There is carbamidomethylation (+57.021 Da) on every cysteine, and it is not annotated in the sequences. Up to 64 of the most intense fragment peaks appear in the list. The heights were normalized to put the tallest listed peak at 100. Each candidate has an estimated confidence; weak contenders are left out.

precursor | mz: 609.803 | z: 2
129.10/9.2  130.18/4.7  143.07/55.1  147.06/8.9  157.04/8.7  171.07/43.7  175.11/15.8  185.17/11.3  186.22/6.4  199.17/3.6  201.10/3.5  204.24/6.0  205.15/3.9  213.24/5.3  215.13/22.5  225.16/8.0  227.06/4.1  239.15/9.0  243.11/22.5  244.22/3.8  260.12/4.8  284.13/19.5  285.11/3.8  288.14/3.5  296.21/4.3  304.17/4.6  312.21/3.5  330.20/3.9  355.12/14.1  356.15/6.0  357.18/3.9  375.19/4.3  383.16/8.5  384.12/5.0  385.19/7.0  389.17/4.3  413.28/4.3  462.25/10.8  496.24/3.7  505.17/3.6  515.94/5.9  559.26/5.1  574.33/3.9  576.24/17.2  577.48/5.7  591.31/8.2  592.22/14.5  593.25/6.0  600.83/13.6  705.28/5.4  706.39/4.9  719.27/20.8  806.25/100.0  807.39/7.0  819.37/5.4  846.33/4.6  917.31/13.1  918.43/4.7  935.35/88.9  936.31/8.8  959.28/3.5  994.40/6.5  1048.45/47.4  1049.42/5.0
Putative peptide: AVIESE(+14.02)NSAER - strong
Share of listed intensity explained: 64%
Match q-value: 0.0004
Residues the ladder does not order: none
Fragment matches: y1 +R 175.11; y2 +E 304.17; y3 +A 375.19; y4 +S 462.25; y5 +N 576.24; y6 +E(+14.02) 719.27; y7 +S 806.25; y8 +E 935.35; y9 +I 1048.45; y10++ +V 574.33; b2 +AV 171.07; b3 +I 284.13; b4 +E 413.28; y1-H2O 157.04; y5-NH3 559.26; y8-H2O 917.31; a2 143.07; a4 385.19; prec-H2O++ 600.83; y7 isotope 807.39; y8 isotope 936.31; y9 isotope 1049.42

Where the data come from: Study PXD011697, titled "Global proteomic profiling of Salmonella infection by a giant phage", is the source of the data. The sample material stems from Salmonella phage SPN3US. Conditions of this sample: material: cells; medium: M9CA medium with glucose. Protein digestion was performed with trypsin. The peptides were measured on Orbitrap Fusion Lumos. Fragments were measured at unit resolution, so match them within 0.5 m/z.